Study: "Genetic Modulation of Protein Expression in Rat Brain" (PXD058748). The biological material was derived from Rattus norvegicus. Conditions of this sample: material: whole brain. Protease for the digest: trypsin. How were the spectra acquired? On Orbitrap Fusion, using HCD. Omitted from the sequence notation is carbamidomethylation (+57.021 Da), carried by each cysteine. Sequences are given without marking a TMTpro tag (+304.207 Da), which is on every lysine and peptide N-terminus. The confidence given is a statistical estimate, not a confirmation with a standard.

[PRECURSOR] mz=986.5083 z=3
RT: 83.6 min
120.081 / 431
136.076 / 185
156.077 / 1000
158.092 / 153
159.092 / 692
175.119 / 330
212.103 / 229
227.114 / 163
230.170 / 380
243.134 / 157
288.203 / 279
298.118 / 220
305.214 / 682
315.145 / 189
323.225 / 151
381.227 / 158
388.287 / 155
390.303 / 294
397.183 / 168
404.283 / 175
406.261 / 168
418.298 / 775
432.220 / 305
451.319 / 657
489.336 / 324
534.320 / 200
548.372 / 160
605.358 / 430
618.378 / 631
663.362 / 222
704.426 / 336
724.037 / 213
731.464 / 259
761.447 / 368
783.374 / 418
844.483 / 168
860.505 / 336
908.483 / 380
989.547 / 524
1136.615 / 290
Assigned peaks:
| m/z | ion |
|---|---|
| 158.092 | y1-NH3 |
| 159.092 | imm W |
| 175.119 | y1 |
| 305.214 | tag ion |
| 315.145 | y5-NH3(2+) |
| 406.261 | b1 |
| 432.220 | y3 |
| 534.320 | b2 |
| 605.358 | b3 |
| 704.426 | b4 |
| 761.447 | b5 |
| 783.374 | y6 |
| 844.483 | b6-CH4SO |
| 908.483 | b6 |
Possible identities:
#1 TQAVGM[Oxidation]WQVLLEDGVLNHVDQER (confidence 0.90)
Modifications: oxidation on M6
Monoisotopic mass: 2956.5037 Da
Precursor error: -0.2 ppm
Explained intensity: 36%
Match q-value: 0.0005
Protein: Rap guanine nucleotide exchange factor 4 (Rapgef4, D3KR63)
Position in protein: 256-278
Species: Rattus norvegicus
Precursor neutral mass: 2956.503 Da
Order not fixed by the main ion series: W7-N17, H18-D20, Q21-E22